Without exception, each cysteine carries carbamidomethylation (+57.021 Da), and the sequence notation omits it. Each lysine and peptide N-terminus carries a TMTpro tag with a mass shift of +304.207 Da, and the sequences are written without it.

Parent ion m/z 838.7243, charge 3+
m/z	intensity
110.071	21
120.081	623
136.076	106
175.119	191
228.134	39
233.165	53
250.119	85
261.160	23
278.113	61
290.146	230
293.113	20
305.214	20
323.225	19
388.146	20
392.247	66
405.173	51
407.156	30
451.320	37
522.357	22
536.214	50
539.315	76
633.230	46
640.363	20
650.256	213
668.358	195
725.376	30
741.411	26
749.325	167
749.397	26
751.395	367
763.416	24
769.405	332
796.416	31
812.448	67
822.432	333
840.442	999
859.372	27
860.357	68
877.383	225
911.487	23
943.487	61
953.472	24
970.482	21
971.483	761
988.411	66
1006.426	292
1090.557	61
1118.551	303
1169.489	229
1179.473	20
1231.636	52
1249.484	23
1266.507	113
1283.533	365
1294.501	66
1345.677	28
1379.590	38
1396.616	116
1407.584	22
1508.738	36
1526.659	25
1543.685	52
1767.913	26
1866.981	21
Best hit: SFETAMFINYEQVNMDDR [99%]
Modified residues: only the fixed ones
Elemental formula: C103[13C]7H165N25[15N]2O36S2
Interpreted peaks:
110.071	21	unassigned
120.081	623	Imm-F
136.076	106	Imm-Y
175.119	191	y1
228.134	39	int. IN
233.165	53	int. FI-28
250.119	85	int. NY-28
261.160	23	int. FI
278.113	61	int. NY
290.146	230	y2
293.113	20	int. YE
305.214	20	whole tag
323.225	19	unassigned
388.146	20	y3-17
392.247	66	b1
405.173	51	y3
407.156	30	int. NYE
451.320	37	unassigned
522.357	22	unassigned
536.214	50	y4
539.315	76	b2
633.230	46	y5-17
640.363	20	a3
650.256	213	y5
668.358	195	b3
725.376	30	unassigned
741.411	26	a4
749.325	167	y6
749.397	26	unassigned
751.395	367	b4-18
763.416	24	unassigned
769.405	332	b4
796.416	31	unassigned
812.448	67	a5
822.432	333	b5-18
840.442	999	b5
859.372	27	y7-18
860.357	68	y7-17
877.383	225	y7
911.487	23	unassigned
943.487	61	a6
953.472	24	b6-18
970.482	21	unassigned
971.483	761	b6
988.411	66	unassigned
1006.426	292	y8
1090.557	61	a7
1118.551	303	b7
1169.489	229	y9
1179.473	20	unassigned
1231.636	52	b8
1249.484	23	unassigned
1266.507	113	y10-17
1283.533	365	y10
1294.501	66	unassigned
1345.677	28	b9
1379.590	38	y11-17
1396.616	116	y11
1407.584	22	unassigned
1508.738	36	b10
1526.659	25	y12-17
1543.685	52	y12
1767.913	26	unassigned
1866.981	21	unassigned

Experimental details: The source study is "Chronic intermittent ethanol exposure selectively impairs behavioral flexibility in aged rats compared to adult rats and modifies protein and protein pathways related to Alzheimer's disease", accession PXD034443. The sample material stems from Rattus norvegicus. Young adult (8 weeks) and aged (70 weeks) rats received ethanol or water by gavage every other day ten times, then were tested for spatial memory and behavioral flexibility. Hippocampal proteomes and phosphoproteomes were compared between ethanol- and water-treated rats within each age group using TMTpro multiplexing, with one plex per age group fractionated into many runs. enzyme=trypsin. Acquired on Q Exactive HF.